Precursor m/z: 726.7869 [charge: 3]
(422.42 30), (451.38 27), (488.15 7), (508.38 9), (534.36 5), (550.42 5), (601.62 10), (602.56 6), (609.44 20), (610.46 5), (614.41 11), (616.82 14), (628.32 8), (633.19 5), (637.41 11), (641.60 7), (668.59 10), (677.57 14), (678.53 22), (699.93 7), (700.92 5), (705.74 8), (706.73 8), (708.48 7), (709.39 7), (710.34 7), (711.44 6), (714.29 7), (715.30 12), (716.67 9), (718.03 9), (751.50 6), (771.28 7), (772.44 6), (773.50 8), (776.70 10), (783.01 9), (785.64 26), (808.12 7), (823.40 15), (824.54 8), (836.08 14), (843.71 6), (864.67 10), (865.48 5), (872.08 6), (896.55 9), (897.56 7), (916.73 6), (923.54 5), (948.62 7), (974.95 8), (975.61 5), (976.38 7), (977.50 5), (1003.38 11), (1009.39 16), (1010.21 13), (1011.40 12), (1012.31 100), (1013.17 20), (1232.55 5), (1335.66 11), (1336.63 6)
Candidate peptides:
* (+304.21)-MQIFVK(+304.21)TLTGK(+304.21) [confident]
Modifications: a TMTpro tag on the N-terminus, a TMTpro tag on K6 and a TMTpro tag on K11
Monoisotopic mass: 2177.3428 Da
Error: -1.8 ppm
Bond coverage: 7 of 10
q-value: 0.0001
Measured neutral mass: 2177.339 Da
Order taken from the database: F4-V5, K6-L8
Peak identities: 451.38 y1, 508.38 y2, 609.44 y3, 610.46 y3 iso1, 677.57 b3, 751.50 y8(2+), 776.70 b8-H2O(2+), 785.64 b8(2+), 808.12 y9(2+), 836.08 b9(2+), 864.67 b10(2+), 872.08 y10(2+), 923.54 b5

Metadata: Organism of origin: Homo sapiens. Experimental condition: strain: HEK293T; material: cultured cells; extract: AHA-labelled newly synthesized proteins, streptavidin enrichment. Protein digestion was performed with trypsin. Recorded with CID fragmentation (instrument: Orbitrap Fusion Lumos). Fragment m/z values are accurate only to about 0.5.